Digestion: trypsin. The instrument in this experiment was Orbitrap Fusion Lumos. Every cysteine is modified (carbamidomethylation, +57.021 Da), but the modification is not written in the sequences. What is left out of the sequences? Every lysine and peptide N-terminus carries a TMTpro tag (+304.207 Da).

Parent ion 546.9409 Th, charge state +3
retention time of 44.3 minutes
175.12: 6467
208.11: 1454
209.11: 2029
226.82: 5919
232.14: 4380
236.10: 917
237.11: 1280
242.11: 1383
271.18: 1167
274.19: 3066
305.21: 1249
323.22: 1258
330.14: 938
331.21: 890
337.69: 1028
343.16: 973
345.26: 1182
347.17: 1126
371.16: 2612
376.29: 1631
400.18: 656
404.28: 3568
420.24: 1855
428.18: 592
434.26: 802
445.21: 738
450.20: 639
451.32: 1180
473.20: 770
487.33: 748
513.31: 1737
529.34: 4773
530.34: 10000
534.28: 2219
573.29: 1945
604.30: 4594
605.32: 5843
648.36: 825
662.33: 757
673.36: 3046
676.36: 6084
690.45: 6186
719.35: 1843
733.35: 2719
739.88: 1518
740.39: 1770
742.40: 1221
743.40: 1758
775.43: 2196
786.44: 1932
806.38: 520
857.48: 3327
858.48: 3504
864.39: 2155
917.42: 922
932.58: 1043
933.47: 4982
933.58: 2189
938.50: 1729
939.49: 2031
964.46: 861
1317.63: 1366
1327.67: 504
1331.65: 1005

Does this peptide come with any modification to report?
No modifications to list.

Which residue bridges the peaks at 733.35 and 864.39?
With a residue mass of 131.04, methionine (M) matches the gap of 131.04.

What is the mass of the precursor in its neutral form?
1637.801 Da, where the mass equals 3 times (m/z − 1.00728).

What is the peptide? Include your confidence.
DNAAVMEGSEVGR
Reliability: 0.99

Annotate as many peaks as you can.
| m/z | ion |
|---|---|
| 175.12 | y1 |
| 232.14 | y2 |
| 305.21 | whole tag |
| 331.21 | y3 |
| 420.24 | b1 |
| 534.28 | b2 |
| 604.30 | y6 |
| 605.32 | b3 |
| 648.36 | a4 |
| 676.36 | b4 |
| 733.35 | y7 |
| 775.43 | b5 |
| 864.39 | y8 |

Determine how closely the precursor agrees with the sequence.
The calculated m/z equals 546.9407; accordingly, the error equals +0.3 ppm.

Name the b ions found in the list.
b1, b2, b3, b4 and b5.

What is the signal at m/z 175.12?
m/z 175.12, ion y1, the last residue (R), charge 1+.